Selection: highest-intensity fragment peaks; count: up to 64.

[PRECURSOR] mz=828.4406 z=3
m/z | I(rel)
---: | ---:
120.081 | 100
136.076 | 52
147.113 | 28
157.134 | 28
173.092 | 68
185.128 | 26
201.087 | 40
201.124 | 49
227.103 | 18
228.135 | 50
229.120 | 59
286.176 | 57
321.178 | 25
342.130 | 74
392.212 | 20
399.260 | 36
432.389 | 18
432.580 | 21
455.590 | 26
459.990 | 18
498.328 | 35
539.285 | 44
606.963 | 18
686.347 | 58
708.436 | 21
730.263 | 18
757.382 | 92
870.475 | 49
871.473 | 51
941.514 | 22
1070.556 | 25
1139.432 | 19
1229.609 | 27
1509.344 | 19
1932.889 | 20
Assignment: TALLVNIYPEDIAEAIAFFASSK
Match confidence: 99%
Modifications: none; Elemental formula: C116H179N25O35; Explained intensity: 85%; Bonds covered: 13 of 22; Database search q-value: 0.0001; Protein match: Uncharacterized oxidoreductase YuxG (yuxG, P40747); Location: 646-668; Measured neutral mass: 2482.300 Da; Order not shown by the fragments: T1-A2, N6-A13
Fragment ions:
mz,ion
147.113,y1
321.178,y3
392.212,y4
539.285,y5
686.347,y6
757.382,y7
870.475,y8
941.514,y9
1070.556,y10
173.092,b2
286.176,b3
399.260,b4
498.328,b5
708.436,b7-NH3
157.134,internal AL-CO
185.128,internal AL
201.087,internal AE
201.124,internal DI-CO
227.103,internal PE
228.135,internal NI
229.120,internal DI
342.130,internal PED
120.081,imm(F)
136.076,imm(Y)
871.473,y8 isotope

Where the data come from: This sample is of Bacillus subtilis subsp. subtilis str. 168 origin. Recorded for this sample: strain: 168. The digest was prepared with trypsin. Instrument of acquisition: Q Exactive.